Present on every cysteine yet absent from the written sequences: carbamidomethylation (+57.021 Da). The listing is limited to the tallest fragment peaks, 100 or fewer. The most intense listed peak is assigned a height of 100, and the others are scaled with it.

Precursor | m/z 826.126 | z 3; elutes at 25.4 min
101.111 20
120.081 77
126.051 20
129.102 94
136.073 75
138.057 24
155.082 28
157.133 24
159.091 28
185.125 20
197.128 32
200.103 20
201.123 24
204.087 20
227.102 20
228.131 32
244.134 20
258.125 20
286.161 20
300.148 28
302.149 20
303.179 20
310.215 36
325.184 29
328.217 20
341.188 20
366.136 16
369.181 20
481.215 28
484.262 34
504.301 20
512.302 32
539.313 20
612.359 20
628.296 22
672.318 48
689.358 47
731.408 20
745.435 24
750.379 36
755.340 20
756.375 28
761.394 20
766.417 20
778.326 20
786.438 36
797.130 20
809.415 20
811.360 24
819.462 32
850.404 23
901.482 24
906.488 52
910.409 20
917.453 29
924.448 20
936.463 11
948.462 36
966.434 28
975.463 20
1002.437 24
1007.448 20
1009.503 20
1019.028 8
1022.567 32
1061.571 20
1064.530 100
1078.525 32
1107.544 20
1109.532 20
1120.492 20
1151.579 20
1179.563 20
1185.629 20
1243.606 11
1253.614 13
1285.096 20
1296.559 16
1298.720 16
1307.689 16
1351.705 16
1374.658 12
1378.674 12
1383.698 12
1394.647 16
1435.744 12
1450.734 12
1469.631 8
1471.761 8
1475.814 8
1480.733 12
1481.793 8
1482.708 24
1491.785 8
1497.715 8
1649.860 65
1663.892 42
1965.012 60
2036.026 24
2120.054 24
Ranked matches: {"LTLLAPLNSVFKDGTPPIDAHTR": "90%"}
Calculated mass: 2475.3486 Da; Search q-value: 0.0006; Source protein: Transforming growth factor-beta-induced protein ig-h3 (TGFBI, Q15582); Residues: 410-432; Protein's organism: Homo sapiens; Observed mass: 2475.356 Da; Order not shown by the fragments: L1-L3, P6-F11, G14-T15, P17-I18, A20-R23
Marked peaks: y10 (1064.53); imm(F) (120.08); y18 (1965.01); y8 (906.49); b3-H2O (310.22); y4 (484.26); b2-H2O (197.13); internal PLN (325.18); y5(2+) (300.15); y19 (2036.03); y11 (1179.56); b3 (328.22); y7 (809.42); y19-H2O(2+) (1009.50); y12 (1307.69)

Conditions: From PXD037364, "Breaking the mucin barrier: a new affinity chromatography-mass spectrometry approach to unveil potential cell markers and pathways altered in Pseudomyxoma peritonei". Species in the dataset: Homo sapiens and Trypanosoma cruzi cruzi. Digested with trypsin. The mass spectrometer used for acquisition was TripleTOF 6600.